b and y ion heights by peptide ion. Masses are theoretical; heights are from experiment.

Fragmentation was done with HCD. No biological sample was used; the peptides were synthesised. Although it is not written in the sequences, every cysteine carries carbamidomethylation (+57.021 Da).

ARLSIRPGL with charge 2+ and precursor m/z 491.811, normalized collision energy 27
132.102/77 = y1, 228.146/312 = b2, 286.176/836 = y3, 349.227/759 = b6++, 426.264/90 = b8++,
442.277/95 = y4, 456.293/72 = y8++, 541.346/84 = b5, 555.361/128 = y5, 642.393/566 = y6,
697.447/128 = b6, 755.477/1000 = y7

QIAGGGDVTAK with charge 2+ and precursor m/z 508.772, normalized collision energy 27
147.113/257 = y1, 218.150/117 = y2, 242.150/218 = b2, 313.187/55 = b3, 319.198/156 = y3,
324.172/12 = y7++, 352.682/42 = y8++, 388.201/322 = y9++, 418.266/108 = y4, 444.743/7 = y10++,
533.293/41 = y5, 647.336/342 = y7, 704.357/767 = y8, 775.394/1000 = y9, 870.432/13 = b10,
888.479/48 = y10

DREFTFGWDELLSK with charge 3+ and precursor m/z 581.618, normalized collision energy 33
147.113/165 = y1, 234.145/406 = y2, 272.135/41 = b2, 325.151/72 = b5++, 347.229/285 = y3,
401.178/95 = b3, 427.196/31 = b7++, 445.735/45 = y7++, 460.313/168 = y4, 547.779/27 = y9++,
548.246/269 = b4, 589.356/266 = y5, 649.294/798 = b5, 704.383/1000 = y6, 796.362/290 = b6,
853.384/691 = b7, 890.462/279 = y7, 947.483/507 = y8, 1039.463/33 = b8, 1094.552/76 = y9,
1154.490/26 = b9, 1283.533/36 = b10

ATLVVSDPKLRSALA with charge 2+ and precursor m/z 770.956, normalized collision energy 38
173.092/86 = b2, 203.139/13 = y2, 286.176/170 = b3, 385.245/151 = b4, 428.274/92 = y8++,
517.309/42 = y5, 529.304/29 = y10++, 578.838/34 = y11++, 628.372/23 = y12++, 630.393/48 = y6,
684.914/10 = y13++, 758.488/24 = y7, 855.541/1000 = y8, 970.568/52 = y9, 1057.600/266 = y10,
1156.668/237 = y11, 1255.737/84 = y12, 1368.821/16 = y13

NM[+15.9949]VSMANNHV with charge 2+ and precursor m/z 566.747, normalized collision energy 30
118.086/28 = y1, 255.145/128 = y2, 262.086/1000 = b2, 361.154/197 = b3, 369.188/61 = y3,
448.186/62 = b4, 483.231/131 = y4, 554.268/245 = y5, 685.309/196 = y6, 772.341/943 = y7,
871.409/621 = y8

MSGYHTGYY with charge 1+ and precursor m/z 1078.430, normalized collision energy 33
219.080/105 = b2, 276.101/154 = b3, 345.145/50 = y2, 439.165/73 = b4, 503.214/112 = y4,
576.224/1000 = b5, 640.273/800 = y5, 677.271/680 = b6, 734.293/446 = b7, 803.336/53 = y6,
860.357/94 = y7, 897.356/443 = b8, 947.389/92 = y8

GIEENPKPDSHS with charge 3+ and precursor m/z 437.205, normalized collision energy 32
171.113/288 = b2, 243.109/189 = y2, 330.141/312 = y3, 384.188/205 = y7++, 441.209/221 = y8++,
505.731/125 = y9++, 542.221/1000 = y5, 570.252/744 = y10++, 670.315/118 = y6, 767.368/411 = y7

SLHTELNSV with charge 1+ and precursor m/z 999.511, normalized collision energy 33
338.182/1000 = b3, 439.230/464 = b4, 568.273/543 = b5, 681.357/333 = b6, 795.400/191 = b7,
799.394/243 = y7

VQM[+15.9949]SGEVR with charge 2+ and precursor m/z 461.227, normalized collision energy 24
175.119/40 = y1, 228.134/427 = b2, 274.187/109 = y2, 347.663/34 = y6++, 375.170/52 = b3,
411.692/359 = y7++, 460.251/103 = y4, 462.202/8 = b4, 547.283/336 = y5, 648.266/19 = b6,
694.319/1000 = y6, 822.377/64 = y7

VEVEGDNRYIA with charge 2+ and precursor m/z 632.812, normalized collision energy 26
203.139/60 = y2, 229.118/1000 = b2, 328.187/176 = b3, 366.202/12 = y3, 450.215/87 = b8++,
457.229/73 = b4, 469.222/18 = y8++, 514.251/10 = b5, 518.757/150 = y9++, 522.303/15 = y4,
531.746/166 = b9++, 583.278/17 = y10++, 588.288/55 = b10++, 629.278/13 = b6, 636.346/122 = y5,
751.373/58 = y6, 808.395/593 = y7, 899.422/63 = b8, 937.437/696 = y8, 1036.506/730 = y9,
1062.485/226 = b9, 1165.548/78 = y10, 1175.569/14 = b10